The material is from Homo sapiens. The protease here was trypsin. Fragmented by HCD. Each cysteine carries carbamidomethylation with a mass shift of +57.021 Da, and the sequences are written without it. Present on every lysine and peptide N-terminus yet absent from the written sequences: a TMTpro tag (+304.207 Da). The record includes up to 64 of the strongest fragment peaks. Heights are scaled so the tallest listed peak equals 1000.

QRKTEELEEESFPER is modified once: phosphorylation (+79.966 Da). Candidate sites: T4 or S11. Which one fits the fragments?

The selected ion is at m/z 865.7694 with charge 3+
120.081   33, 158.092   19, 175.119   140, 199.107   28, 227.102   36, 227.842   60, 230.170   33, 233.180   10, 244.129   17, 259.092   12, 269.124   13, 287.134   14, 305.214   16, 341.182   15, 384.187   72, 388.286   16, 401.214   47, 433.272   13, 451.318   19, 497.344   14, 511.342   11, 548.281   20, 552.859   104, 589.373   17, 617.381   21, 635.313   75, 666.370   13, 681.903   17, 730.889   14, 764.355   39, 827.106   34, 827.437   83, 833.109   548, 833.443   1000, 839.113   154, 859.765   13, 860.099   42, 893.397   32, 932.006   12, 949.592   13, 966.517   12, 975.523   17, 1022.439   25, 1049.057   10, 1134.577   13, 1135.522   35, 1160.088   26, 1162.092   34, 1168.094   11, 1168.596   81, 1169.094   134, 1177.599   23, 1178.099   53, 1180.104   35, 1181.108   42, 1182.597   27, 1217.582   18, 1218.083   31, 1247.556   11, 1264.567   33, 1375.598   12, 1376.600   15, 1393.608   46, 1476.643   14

Take y5 at 635.313, y6 at 764.355 and y11 at 1393.608: this evidence fits T4 and not S11. With the modification at T4, the peptide reads QRKT(+79.97)EELEEESFPER.

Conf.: confident
Peak annotations: y1 (175.119) | y3 (401.214) | y4 (548.281) | y5 (635.313) | y6 (764.355) | y7 (893.397) | y8 (1022.439) | y9 (1135.522) | y10 (1264.567) | y11 (1393.608) | b1 (433.272) | b2 (589.373) | b3++ (511.342) | b5++ (666.370) | b6++ (730.889) | y1-NH3 (158.092) | y2-NH3 (287.134) | y3-NH3 (384.187) | y11-H2O (1375.598) | y12-H3PO4 (1476.643) | b4-H3PO4++ (552.859) | b5-H3PO4++ (617.381) | b6-H3PO4++ (681.903) | b10-H3PO4++ (932.006) | b11-H3PO4++ (975.523) | b12-H3PO4++ (1049.057) | parent-H3PO4+++ (833.109) | parent-H2O+++ (859.765) | parent-NH3+++ (860.099) | internal-PE-CO (199.107) | internal-PE (227.102) | internal-EE (259.092) | imm F (120.081) | tag ion (305.214) | parent-H3PO4+++ isotope (833.443) | y11-H2O isotope (1376.600)